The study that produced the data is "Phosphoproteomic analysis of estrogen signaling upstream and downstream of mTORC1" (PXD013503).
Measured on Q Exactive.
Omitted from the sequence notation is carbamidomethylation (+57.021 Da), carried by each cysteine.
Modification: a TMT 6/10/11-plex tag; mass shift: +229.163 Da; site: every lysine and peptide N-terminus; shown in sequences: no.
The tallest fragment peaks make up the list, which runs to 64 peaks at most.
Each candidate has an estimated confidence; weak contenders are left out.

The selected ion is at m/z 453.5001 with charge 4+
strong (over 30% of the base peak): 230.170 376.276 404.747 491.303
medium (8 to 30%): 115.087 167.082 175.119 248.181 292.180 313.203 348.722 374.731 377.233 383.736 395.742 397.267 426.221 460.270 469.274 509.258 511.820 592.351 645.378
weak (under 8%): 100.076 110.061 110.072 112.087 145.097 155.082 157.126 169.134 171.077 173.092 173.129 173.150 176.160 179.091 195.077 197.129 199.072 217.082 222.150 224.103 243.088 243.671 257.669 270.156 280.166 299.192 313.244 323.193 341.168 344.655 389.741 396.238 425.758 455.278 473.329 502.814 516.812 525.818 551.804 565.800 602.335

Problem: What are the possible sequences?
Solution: QRS[Phospho]LGPSLATDK
Reliability: very high

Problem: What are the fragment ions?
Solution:
376.276: y1
230.170: cleaved tag
491.303: y2
509.258: b7-H2O(2+)
592.351: y3
469.274: b7-H3PO4(2+)
292.180: b3-H3PO4(2+)
377.233: b5-H3PO4(2+)
426.221: b5(2+)
348.722: b4-H3PO4(2+)
645.378: y4-H2O
112.087: imm(R-NH3)
565.800: b8-H2O(2+)
341.168: b3(2+)
425.758: b6-H3PO4(2+)
199.072: internal TD-H2O
145.097: internal AT-CO
525.818: b8-H3PO4(2+)
217.082: internal TD
155.082: internal GP
257.669: b2(2+)
173.092: internal AT
323.193: y4-H2O(2+)

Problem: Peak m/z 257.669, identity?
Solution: It is b2(2+) at m/z 257.669: the first 2 residues (QR), charge 2+.